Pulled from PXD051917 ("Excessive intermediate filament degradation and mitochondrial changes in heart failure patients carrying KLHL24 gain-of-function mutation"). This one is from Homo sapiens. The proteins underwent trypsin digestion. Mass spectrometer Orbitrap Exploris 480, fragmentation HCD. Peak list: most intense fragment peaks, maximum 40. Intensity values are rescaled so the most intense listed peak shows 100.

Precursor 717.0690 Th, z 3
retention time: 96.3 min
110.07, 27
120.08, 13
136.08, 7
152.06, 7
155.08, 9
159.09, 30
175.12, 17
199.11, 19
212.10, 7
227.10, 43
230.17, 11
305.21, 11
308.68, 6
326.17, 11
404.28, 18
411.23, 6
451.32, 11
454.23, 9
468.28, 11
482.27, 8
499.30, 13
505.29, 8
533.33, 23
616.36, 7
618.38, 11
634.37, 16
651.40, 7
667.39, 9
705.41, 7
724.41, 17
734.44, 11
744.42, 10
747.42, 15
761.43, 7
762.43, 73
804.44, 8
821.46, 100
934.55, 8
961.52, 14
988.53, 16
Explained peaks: 175.12 [y1] | 499.30 [y4] | 667.39 [y6] | 724.41 [y7] | 821.46 [y8] | 411.23 [y8^2] | 934.55 [y9] | 404.28 [b1] | 533.33 [b2] | 634.37 [b3] | 762.43 [b4] | 988.53 [b6] | 482.27 [y4-NH3] | 804.44 [y8-NH3] | 616.36 [b3-H2O] | 744.42 [b4-H2O] | 734.44 [a4] | 155.08 [int PG] | 199.11 [int PE-CO] | 212.10 [int PN] | 227.10 [int PE] | 326.17 [int PEV] | 454.23 [int QPEV] | 305.21 [tag ion]
Candidates:
1. [TMTpro]-VETQPEVQLPGPAPNLR | 99%
Molecular formula: C89[13C]7H158N24[15N]2O29
Calculated mass: 2148.1864 Da
Error: -0.6 ppm
Bonds covered: 11 of 16
Protein: Neogenin (NEO1, Q92859)
Position in protein: 530-546
Organism: Homo sapiens
Order taken from the database: P5-E6, V7-Q8, P12-A13, P14-L16